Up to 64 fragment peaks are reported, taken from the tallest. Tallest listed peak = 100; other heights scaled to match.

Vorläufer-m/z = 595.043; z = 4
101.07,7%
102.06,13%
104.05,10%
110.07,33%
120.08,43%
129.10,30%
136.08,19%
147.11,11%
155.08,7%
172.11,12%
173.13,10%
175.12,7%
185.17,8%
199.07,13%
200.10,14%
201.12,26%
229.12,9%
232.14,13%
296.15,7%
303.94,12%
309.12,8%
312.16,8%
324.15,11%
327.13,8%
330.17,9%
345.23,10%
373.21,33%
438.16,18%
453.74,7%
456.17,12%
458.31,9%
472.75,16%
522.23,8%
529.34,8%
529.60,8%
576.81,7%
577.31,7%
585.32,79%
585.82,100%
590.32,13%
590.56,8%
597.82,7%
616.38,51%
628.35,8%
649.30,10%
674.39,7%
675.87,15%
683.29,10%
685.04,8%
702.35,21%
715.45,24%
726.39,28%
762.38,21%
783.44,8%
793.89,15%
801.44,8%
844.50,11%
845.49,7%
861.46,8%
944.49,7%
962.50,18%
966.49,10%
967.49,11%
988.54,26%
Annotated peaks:
  147.11 y1
  373.21 y3
  801.44 y7
  522.23 b10²⁺
  129.10 y1-H2O
  783.44 y7-H2O
  102.06 imm E
  104.05 imm M
  110.07 imm H
  120.08 imm F
Proposed sequence: GGKFHMVDGNVTGEFTDLVPEK (60%) or none of these (40%)
Probable co-eluting peptide: DITVLDLGC(cam)GK [z=2] - b2 229.12, b3 330.17, y6 649.30, y7 762.38, y8 861.46, y9 962.50

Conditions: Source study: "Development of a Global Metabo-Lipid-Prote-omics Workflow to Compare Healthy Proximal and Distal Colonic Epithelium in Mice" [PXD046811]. organism=Mus musculus. Sample details: genotype: wild type; health: healthy. Protease for the digest: trypsin. Spectra from Q Exactive HF-X, fragmentation method HCD.